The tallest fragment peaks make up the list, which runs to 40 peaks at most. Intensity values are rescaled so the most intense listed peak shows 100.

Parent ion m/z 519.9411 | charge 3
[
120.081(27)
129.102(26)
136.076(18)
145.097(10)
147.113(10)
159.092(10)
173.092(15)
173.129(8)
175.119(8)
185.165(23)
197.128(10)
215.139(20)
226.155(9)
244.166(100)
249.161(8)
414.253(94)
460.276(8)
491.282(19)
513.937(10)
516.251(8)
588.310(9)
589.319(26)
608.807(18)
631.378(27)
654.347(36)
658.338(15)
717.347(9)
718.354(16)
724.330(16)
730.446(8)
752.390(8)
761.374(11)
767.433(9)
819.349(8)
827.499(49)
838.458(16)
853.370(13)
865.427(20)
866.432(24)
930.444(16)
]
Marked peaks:
159.092	Imm-W
175.119	y1
215.139	a2
513.937	prec-H2O³⁺
516.251	y8²⁺
608.807	y10²⁺
658.338	y11²⁺
930.444	y7
Putative peptide: EIVGKTPNWDKDR [90%]
Elemental formula: C68H108N20O22; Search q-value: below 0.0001; Observed mass: 1556.801 Da

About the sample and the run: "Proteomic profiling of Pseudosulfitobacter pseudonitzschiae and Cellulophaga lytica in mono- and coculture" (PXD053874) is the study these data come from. Organisms in this study: Cellulophaga lytica and Pseudosulfitobacter pseudonitzschiae. Recorded for this sample: material: cells from agar colonies; medium: RMAR agar (1.2% agar). The digestion used trypsin. Instrument: Orbitrap Exploris 480, HCD.